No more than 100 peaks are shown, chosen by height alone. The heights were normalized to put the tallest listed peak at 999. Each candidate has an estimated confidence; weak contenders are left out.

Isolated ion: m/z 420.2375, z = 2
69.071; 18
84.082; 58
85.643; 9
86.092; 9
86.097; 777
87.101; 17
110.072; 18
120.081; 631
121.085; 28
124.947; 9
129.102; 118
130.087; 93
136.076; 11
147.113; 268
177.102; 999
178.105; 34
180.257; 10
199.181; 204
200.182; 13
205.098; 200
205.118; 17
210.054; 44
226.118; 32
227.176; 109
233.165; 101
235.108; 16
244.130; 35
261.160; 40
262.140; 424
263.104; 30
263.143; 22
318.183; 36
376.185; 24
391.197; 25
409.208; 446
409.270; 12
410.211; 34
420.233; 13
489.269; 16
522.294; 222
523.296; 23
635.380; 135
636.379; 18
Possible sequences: {"GFLLFDK": "uncertain", "GFIIFDK": "uncertain"}
Measured neutral mass: 838.460 Da
Annotation (top candidate):
y1: 147.113
y2: 262.140
y3: 409.208
y4: 522.294
y5: 635.380
b2: 205.098
b3: 318.183
y1-H2O: 129.102
y1-NH3: 130.087
y2-H2O: 244.130
y3-H2O: 391.197
a2: 177.102
internal LL-CO: 199.181
internal LL: 227.176
internal FL-CO: 233.165
internal FD-CO: 235.108
internal FL: 261.160
internal FD: 263.104
internal LFD: 376.185
internal LLFD: 489.269
immonium K-NH3: 84.082
immonium L/I: 86.097
immonium F: 120.081
immonium L/I iso1: 87.101
immonium F iso1: 121.085
a2 iso1: 178.105
internal LL-CO iso1: 200.182
y2 iso1: 263.143
y3 iso1: 410.211
y4 iso1: 523.296
y5 iso1: 636.379

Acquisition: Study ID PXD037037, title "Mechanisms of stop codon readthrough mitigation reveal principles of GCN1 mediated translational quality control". Organisms in this study: Caenorhabditis elegans and Homo sapiens. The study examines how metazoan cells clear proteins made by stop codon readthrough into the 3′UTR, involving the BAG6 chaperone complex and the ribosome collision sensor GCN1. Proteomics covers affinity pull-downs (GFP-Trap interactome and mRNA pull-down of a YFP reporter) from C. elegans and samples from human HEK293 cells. For digestion, trypsin was used. Fragmentation by HCD; spectra measured on Q Exactive HF.